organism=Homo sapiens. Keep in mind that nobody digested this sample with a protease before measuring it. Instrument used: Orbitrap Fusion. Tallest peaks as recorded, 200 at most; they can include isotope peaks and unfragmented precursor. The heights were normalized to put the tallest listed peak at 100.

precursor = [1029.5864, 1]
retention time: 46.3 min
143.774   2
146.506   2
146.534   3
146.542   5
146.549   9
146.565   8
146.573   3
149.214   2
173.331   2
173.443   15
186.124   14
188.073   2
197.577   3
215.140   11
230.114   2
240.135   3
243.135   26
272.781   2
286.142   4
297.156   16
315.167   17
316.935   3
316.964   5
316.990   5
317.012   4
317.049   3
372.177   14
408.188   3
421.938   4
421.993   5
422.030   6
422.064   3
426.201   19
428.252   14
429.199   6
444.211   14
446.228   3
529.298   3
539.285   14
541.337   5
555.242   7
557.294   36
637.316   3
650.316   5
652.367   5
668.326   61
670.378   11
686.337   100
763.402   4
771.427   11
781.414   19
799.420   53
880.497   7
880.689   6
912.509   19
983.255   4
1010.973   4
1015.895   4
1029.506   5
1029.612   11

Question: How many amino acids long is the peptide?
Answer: Length: 9 residues.

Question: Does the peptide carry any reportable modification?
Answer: None to report.

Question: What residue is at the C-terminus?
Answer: Valine (V).

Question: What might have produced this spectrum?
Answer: LEEGKEILV (99%)

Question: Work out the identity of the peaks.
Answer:
686.337: b6
668.326: b6-H2O
799.420: b7
557.294: b5
243.135: b2
781.414: b7-H2O
912.509: b8
315.167: internal-EGK
297.156: internal-EGK-H2O
428.252: internal-GKEI
186.124: internal-GK
444.211: internal-EEGK
539.285: b5-H2O
372.177: b3
215.140: a2
771.427: a7
429.199: b4
529.298: a5

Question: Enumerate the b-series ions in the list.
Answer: b2, b3, b4, b5, b6, b7 and b8.

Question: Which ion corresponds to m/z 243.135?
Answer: mz=243.135; ion=b2; description=the first 2 residues (LE), charge 1+

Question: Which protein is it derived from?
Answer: Cofilin-1 (CFL1, P23528), residues 49 to 57.